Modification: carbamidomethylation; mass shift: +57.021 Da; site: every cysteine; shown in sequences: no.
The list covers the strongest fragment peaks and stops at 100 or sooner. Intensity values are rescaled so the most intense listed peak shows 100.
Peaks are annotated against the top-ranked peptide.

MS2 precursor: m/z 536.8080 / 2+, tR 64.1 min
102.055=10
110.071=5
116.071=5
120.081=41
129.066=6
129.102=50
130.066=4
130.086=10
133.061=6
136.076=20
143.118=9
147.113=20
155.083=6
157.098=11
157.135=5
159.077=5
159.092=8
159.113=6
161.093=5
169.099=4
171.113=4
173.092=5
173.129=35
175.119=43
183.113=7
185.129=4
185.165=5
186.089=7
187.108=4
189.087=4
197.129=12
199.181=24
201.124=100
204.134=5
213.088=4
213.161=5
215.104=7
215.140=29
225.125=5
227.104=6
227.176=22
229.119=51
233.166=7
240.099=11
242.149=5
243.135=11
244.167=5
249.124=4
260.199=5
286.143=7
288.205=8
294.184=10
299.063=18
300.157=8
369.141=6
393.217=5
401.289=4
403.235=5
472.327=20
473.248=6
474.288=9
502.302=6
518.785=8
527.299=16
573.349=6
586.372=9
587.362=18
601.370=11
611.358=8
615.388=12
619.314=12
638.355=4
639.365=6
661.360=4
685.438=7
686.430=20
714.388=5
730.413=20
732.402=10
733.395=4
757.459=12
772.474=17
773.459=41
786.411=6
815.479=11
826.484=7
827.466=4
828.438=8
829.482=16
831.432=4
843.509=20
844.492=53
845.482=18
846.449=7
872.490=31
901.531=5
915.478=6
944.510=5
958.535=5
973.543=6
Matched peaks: y(1) +R at 175.119, y(2) +L at 288.205, y(3) +L at 401.289, y(4) +A at 472.327, y(5) +N[Deamidated] at 587.362, y(5)^2 at 294.184, y(6) +V at 686.430, y(7) +S at 773.459, y(8) +A at 844.492, b(2) +DL at 229.119, b(3) +A at 300.157, y(8)-H2O at 826.484, y(8)-NH3 at 827.466, a(2) at 201.124, int. VN[Deamidated]A at 286.143
What it could be:
1) DLASVN[Deamidated]ALLR - 98%
Modifications: deamidation on N6 | Chemical formula: C46H81N13O16 | Mass error: +8.4 ppm | Order not shown by the fragments: D1-L2

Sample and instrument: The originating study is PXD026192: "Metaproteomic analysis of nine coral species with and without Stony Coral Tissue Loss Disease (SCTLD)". Enzyme: trypsin. The mass spectrometer used for acquisition was Orbitrap Fusion Lumos.